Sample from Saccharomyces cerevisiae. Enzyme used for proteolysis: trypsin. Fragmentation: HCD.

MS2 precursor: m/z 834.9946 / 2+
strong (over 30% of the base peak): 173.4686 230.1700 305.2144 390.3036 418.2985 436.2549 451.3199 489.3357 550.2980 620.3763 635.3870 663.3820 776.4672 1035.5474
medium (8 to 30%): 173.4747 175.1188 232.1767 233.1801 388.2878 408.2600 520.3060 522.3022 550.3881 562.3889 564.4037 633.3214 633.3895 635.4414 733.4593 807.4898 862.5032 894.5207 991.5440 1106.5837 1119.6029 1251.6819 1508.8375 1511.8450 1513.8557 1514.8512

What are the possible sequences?
(+304.21)-LQSQTENLK(+304.21)
Probability correct: 0.99

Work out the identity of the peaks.
* 305.2144 = cleaved tag
* 390.3036 = a1
* 418.2985 = b1
* 451.3199 = y1
* 564.4037 = y2
* 633.3895 = b3
* 807.4898 = y4
* 862.5032 = b5
* 991.5440 = b6
* 1251.6819 = y8

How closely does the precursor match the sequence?
+4.7 ppm, based on a calculated m/z of 834.9907.

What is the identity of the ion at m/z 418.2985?
m/z 418.2985 corresponds to b1, i.e. the first residue (L), charge 1+.

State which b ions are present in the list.
b1, b3, b5 and b6.